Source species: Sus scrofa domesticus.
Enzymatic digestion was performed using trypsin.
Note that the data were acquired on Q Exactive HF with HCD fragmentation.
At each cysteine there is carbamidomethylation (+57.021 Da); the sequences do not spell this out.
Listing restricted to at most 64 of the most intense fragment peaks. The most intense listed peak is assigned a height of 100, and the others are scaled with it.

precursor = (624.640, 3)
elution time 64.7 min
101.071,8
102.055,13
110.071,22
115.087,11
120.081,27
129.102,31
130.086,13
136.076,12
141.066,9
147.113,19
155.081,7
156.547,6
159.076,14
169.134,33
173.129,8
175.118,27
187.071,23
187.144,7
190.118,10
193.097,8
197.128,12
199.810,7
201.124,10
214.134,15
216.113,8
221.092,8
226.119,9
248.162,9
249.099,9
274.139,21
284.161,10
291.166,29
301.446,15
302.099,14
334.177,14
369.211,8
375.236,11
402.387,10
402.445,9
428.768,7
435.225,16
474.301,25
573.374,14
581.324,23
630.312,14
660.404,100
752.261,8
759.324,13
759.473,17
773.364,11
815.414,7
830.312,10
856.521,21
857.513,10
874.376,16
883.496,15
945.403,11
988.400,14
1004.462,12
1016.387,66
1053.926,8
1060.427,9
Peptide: AGEEDRGDGEPVSVVTVR (0.90)
Monoisotopic mass: 1870.9021 Da | Explained intensity: 36% | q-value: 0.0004 | Source protein: Formin homology 2 domain containing 1 (FHOD1, A0A8W4F971) | Position in protein: 2-19 | Measured neutral mass: 1870.898 Da | Order not shown by the fragments: A1-D8, G9-E10, T16-V17
Ion assignments:
101.071: a2
102.055: Imm-E
175.118: y1
284.161: int(PVS)
302.099: int(DGE)
375.236: y3
428.768: y8^2+
474.301: y4
573.374: y5
660.404: y6
759.473: y7
830.312: b8
856.521: y8
988.400: a10
1016.387: b10